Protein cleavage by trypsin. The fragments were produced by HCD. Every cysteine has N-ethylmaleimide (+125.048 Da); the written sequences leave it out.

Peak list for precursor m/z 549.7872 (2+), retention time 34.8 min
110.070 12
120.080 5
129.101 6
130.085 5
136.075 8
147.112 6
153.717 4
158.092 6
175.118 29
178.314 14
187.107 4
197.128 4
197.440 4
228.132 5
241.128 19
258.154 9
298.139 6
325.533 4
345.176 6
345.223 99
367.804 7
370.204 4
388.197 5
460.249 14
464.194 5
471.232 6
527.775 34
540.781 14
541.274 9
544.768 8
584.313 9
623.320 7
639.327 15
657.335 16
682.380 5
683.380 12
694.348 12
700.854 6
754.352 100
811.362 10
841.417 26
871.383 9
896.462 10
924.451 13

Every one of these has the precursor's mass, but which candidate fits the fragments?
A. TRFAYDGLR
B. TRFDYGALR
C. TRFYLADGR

Answer: A

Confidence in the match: 99%
Interpreted peaks:
imm(F)	120.08
imm(Y)	136.08
y1-17	158.09
y1	175.12
b2-17	241.13
b2	258.15
y3	345.22
b3-17	388.20
y4	460.25
precursor-18^2+	540.78
precursor-17^2+	541.27
y5	623.32
b5	639.33
y6	694.35
b6	754.35
b7	811.36
y7	841.42
a8	896.46
b8	924.45